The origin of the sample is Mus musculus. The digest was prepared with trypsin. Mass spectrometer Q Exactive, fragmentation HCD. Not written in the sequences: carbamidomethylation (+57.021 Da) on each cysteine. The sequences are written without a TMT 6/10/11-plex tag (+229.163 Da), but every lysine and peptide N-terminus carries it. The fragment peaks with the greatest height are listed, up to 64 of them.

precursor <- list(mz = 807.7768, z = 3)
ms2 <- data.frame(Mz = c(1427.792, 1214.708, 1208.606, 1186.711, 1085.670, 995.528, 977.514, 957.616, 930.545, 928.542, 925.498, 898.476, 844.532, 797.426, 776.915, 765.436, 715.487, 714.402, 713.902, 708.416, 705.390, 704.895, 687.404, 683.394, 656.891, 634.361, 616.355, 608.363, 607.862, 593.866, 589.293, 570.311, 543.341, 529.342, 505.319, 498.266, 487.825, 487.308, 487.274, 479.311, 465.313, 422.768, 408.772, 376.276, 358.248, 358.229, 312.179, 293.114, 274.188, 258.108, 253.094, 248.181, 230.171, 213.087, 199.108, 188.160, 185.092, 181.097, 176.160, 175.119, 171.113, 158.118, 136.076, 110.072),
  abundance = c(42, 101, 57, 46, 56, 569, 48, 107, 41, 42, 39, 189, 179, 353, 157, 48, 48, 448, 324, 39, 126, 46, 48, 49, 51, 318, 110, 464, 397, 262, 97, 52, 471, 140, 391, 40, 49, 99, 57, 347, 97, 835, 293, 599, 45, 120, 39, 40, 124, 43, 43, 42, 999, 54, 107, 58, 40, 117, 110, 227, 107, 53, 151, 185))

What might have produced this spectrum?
{"QKEIQEPDPTYEEK": "very strong, 99%"}

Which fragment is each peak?
136.076 Imm-Y, 171.113 internal-PT-CO, 181.097 internal-PT-H2O, 185.092 internal-PD-CO, 199.108 internal-PT, 213.087 internal-PD, 230.171 tag ion, 258.108 internal-QE, 293.114 internal-YE, 358.229 b1, 358.248 b2^2, 376.276 y1, 422.768 b3^2, 479.311 b4^2, 487.308 y2-H2O, 498.266 y6^2, 505.319 y2, 543.341 b5^2, 607.862 b6^2, 608.363 b6^2 13C, 616.355 y3-H2O, 634.361 y3, 704.895 b8-H2O^2, 705.390 b8-NH3^2, 713.902 b8^2, 714.402 b8^2 13C, 715.487 b2, 797.426 y4, 844.532 b3, 898.476 y5, 957.616 b4, 977.514 y6-H2O, 995.528 y6, 1085.670 b5, 1214.708 b6

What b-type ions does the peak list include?
b1, b2, b3, b4, b5, b6 and b8.

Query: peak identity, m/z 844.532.
m/z 844.532 is assigned as b3, that is, the first 3 residues (QKE), charge 1+.

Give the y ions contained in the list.
y1, y2, y3, y4, y5 and y6.